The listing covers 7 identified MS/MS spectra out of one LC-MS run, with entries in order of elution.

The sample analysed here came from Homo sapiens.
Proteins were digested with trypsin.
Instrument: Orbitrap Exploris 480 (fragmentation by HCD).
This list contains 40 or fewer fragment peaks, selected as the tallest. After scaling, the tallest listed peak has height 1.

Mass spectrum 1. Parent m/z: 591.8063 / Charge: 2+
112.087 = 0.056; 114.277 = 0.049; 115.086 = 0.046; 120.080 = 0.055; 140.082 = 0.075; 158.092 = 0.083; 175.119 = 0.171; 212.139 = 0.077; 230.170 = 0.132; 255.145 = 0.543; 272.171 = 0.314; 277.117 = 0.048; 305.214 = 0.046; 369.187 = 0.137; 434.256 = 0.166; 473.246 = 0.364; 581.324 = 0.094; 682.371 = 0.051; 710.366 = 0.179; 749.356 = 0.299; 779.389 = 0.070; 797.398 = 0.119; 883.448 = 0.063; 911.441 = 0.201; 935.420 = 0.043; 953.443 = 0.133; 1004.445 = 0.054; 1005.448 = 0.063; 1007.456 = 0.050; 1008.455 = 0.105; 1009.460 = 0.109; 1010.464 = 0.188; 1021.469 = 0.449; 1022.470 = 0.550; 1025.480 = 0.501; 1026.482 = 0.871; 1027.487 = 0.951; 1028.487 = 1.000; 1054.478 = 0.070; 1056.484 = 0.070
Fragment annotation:
mz,ion
175.119,y1
272.171,y2
473.246,y4
749.356,y6
434.256,b1
581.324,b2
710.366,b3
797.398,b4
911.441,b5
158.092,y1-17
255.145,y2-17
369.187,y3-17
779.389,b4-18
682.371,a3
883.448,a5
112.087,R-17 immonium
120.080,F immonium
305.214,tag ion
Putative peptide: (tmtpro)-EFESNPR [99%]
Source protein: Integrin alpha-8 (ITGA8, P53708)
Stretches of unproven order: none

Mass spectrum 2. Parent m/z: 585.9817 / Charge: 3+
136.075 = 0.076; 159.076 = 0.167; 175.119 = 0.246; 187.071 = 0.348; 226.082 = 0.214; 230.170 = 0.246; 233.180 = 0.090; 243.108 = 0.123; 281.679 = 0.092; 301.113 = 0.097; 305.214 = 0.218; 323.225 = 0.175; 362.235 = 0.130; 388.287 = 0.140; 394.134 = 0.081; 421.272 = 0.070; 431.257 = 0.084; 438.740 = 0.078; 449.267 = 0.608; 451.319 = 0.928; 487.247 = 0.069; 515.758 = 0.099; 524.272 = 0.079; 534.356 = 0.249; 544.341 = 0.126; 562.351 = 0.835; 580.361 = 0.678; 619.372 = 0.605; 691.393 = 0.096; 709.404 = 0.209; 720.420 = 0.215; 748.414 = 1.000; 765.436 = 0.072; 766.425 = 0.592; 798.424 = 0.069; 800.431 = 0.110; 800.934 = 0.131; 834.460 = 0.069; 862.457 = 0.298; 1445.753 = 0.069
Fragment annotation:
mz,ion
451.319,y1
580.361,y2
709.404,y3
766.425,y4
362.235,b1
449.267,b2
562.351,b3
619.372,b4
748.414,b5
862.457,b6
281.679,y2-18^2+
691.393,y3-18
438.740,y5-18^2+
431.257,b2-18
544.341,b3-18
421.272,a2
534.356,a3
720.420,a5
834.460,a6
159.076,internal-GE-28
187.071,internal-GE
243.108,internal-NQ
301.113,internal-GEN
305.214,tag ion
Putative peptide: (tmtpro)-GSIGENQGEEK(tmtpro) [99%]
Stretches of unproven order: none

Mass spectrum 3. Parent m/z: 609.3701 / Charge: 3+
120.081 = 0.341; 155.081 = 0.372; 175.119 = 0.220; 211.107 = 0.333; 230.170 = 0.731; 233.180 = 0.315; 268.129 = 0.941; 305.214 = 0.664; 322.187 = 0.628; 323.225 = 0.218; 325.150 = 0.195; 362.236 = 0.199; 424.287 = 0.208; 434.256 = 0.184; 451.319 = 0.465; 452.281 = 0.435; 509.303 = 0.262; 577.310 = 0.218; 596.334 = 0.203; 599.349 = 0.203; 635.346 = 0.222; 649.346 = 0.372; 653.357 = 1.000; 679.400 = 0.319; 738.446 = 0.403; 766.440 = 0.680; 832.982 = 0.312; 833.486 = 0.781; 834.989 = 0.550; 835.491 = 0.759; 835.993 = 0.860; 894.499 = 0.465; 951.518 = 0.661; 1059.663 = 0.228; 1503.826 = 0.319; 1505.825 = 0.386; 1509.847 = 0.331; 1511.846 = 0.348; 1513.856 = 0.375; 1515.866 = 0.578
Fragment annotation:
mz,ion
451.319,y1
452.281,b1
599.349,b2
679.400,b7-18^2+
424.287,a1
120.081,F immonium
305.214,tag ion
Putative peptide: (tmtpro)-FFGEGTK(tmtpro)K(tmtpro) [90%]
Source protein: Apolipoprotein B-100 (APOB, P04114)
Stretches of unproven order: G3-K7

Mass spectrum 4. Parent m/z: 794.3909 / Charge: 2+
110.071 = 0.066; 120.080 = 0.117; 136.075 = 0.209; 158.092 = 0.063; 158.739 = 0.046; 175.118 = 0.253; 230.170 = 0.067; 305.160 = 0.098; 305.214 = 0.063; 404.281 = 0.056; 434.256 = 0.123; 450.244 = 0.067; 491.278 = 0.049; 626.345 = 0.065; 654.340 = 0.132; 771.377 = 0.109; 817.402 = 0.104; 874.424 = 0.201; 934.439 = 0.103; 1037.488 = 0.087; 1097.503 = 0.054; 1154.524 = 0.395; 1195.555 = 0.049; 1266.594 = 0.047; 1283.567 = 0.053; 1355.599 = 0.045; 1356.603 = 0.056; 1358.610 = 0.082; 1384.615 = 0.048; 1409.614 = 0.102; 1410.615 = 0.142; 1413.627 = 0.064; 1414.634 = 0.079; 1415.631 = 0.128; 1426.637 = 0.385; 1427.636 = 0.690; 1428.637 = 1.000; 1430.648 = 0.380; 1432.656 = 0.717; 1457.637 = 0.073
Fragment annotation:
mz,ion
175.118,y1
450.244,y4
771.377,y7
934.439,y8
1097.503,y9
1154.524,y10
434.256,b1
491.278,b2
654.340,b3
817.402,b4
874.424,b5
1037.488,b6
1195.555,b8
1266.594,b9
158.092,y1-17
305.160,y2-17
626.345,a3
120.080,F immonium
136.075,Y immonium
305.214,tag ion
Putative peptide: (tmtpro)-EGYYGYTGAFR [99%]
Source protein: Serotransferrin (TF, P02787)
Stretches of unproven order: none

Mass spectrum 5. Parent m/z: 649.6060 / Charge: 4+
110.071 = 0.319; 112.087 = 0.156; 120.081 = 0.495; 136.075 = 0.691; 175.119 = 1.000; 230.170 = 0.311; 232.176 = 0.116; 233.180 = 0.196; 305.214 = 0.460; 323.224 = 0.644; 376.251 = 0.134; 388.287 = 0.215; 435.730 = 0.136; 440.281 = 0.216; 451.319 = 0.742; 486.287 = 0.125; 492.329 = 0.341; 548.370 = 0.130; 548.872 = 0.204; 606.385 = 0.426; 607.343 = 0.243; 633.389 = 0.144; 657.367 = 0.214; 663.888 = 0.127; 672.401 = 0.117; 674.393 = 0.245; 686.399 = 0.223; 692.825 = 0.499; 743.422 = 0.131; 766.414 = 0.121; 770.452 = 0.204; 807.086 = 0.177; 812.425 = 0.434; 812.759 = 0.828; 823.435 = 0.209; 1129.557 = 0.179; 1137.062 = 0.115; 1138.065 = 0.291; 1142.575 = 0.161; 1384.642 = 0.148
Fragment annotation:
mz,ion
175.119,y1
674.393,y5
1384.642,y10
692.825,y10^2+
492.329,b3^2+
548.872,b4^2+
606.385,b5^2+
686.399,b6^2+
766.414,b7^2+
823.435,b8^2+
657.367,y5-17
770.452,y6-17
112.087,R-17 immonium
120.081,F immonium
136.075,Y immonium
305.214,tag ion
Putative peptide: (tmtpro)-K(tmtpro)VFLDC(cam)C(cam)NYITELRR [99%]
Source protein: Complement C3 (C3, P01024)
Stretches of unproven order: K1-F3, Y9-I10, T11-R14

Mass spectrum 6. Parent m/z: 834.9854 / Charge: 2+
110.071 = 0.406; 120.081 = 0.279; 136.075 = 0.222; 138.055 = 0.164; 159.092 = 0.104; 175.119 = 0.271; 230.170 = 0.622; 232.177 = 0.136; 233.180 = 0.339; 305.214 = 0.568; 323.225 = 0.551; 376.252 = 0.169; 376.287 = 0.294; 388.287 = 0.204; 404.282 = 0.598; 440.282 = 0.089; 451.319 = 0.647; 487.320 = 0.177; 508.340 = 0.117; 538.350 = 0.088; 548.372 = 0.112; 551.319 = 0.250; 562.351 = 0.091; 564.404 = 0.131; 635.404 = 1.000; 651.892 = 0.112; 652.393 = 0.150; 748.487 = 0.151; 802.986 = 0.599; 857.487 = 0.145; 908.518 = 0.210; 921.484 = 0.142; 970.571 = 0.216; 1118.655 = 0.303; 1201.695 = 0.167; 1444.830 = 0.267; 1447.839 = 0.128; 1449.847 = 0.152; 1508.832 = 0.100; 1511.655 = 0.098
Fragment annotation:
mz,ion
451.319,y1
538.350,y2
635.404,y3
748.487,y4
908.518,y5
1118.655,y7
404.282,b1
551.319,b2
921.484,b5
1201.695,y8-64
487.320,b2-64
857.487,b5-64
970.571,b6-64
376.287,a1
802.986,prec-64^2+
305.214,tag ion
Putative peptide: (tmtpro)-VM(ox)PIC(cam)LPSK(tmtpro) [99%]
Stretches of unproven order: P3-I4

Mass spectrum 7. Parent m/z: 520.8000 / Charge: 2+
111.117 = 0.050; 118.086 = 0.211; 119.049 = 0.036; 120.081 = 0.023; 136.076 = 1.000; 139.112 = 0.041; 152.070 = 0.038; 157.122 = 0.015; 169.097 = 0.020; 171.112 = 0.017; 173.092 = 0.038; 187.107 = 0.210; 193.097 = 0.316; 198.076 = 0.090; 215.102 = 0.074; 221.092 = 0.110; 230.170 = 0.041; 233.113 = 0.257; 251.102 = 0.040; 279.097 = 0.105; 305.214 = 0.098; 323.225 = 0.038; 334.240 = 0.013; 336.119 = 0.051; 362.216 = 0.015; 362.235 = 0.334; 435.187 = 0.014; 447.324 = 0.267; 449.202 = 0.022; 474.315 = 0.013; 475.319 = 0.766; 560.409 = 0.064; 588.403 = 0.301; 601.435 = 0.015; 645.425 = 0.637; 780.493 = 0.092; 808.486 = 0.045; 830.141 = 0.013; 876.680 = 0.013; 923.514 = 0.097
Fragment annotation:
mz,ion
118.086,y1
233.113,y2
362.235,b1
475.319,b2
588.403,b3
645.425,b4
808.486,b5
923.514,b6
215.102,y2-18
435.187,y4-18
334.240,a1
447.324,a2
560.409,a3
780.493,a5
171.112,internal-IG
193.097,internal-GY-28
221.092,internal-GY
251.102,internal-YD-28
279.097,internal-YD
336.119,internal-GYD
449.202,internal-IGYD
136.076,Y immonium
305.214,tag ion
Putative peptide: (tmtpro)-GIIGYDV [99%]
Source protein: ATP synthase F(0) complex subunit g, mitochondrial (ATP5MG, O75964)
Stretches of unproven order: none